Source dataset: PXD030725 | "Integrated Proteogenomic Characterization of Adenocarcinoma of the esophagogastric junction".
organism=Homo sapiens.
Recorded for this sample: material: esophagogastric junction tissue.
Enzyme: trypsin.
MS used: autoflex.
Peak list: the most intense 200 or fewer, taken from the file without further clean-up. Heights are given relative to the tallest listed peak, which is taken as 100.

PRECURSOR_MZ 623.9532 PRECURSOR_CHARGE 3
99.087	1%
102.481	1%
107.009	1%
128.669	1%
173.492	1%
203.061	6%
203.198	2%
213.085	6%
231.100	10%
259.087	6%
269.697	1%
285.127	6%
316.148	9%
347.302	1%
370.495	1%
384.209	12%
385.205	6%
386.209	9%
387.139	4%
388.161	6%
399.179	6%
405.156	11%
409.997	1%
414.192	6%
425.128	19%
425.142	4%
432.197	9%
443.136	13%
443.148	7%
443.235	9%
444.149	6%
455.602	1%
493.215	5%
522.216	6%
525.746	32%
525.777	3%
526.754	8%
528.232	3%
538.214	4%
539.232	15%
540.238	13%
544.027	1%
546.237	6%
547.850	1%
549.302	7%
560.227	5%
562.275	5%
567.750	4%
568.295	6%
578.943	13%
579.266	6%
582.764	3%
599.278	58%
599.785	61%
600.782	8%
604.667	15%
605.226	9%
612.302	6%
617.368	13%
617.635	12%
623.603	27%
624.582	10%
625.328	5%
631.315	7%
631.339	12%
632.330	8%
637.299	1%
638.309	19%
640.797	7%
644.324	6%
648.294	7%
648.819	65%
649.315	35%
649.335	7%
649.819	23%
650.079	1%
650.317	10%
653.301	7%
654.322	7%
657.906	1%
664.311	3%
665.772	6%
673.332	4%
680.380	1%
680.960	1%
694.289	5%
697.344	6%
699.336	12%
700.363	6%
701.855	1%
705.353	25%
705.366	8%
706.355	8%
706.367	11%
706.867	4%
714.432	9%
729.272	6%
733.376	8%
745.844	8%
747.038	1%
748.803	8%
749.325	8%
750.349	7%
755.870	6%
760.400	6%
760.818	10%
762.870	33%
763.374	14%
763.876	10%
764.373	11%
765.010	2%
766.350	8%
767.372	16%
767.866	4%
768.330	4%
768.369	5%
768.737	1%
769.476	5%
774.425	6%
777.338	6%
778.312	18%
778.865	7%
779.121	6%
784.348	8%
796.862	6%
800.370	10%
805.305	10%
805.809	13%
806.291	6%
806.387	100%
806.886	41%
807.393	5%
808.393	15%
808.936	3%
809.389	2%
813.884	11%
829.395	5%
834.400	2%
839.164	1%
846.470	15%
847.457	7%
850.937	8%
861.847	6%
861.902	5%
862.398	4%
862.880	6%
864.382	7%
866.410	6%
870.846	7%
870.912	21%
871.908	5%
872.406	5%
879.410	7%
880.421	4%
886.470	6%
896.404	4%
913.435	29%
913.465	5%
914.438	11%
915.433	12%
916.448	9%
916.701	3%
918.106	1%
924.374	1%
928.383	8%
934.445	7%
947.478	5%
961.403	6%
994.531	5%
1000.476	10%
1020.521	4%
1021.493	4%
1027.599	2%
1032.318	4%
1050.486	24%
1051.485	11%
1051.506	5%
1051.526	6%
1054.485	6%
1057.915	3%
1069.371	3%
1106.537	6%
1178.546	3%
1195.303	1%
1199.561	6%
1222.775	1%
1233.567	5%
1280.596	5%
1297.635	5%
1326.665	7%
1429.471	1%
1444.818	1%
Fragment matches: 231.100 a2 | 259.087 b2 | 316.148 internal-SDI | 388.161 internal-QVC[+57.0215] | 443.136 b4-H2O | 522.216 y4-NH3 | 525.746 y8++ | 539.232 y4 | 599.278 y9++ | 599.785 y9++ iso1 | 638.309 y5 | 648.819 y10++ | 649.315 y10++ iso1 | 649.819 y10++ iso2 | 650.317 y10++ iso3 | 705.366 y11++ | 749.325 y6-NH3 | 762.870 y12++ | 763.374 y12++ iso1 | 763.876 y12++ iso2 | 764.373 y12++ iso3 | 766.350 y6 | 806.387 y13++ | 806.886 y13++ iso1 | 807.393 y13++ iso2 | 861.902 y14-H2O++ | 862.398 y14-H2O++ iso1 | 870.912 y14++ | 896.404 y7-NH3 | 913.435 y7 | 914.438 y7 iso1 | 915.433 y7 iso2 | 1050.486 y8 | 1051.485 y8 iso1
What it could be:
  EESDIVFHFQVC[+57.0215]FGR 99%
Molecular formula: C84H120N22O25S; Calculated mass: 1868.8516 Da; Precursor error: -7.4 ppm; Bonds covered: 11 of 14; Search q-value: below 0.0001; Organism: Homo sapiens; Observed mass: 1868.838 Da; Residues whose order the peaks leave open: C12-R15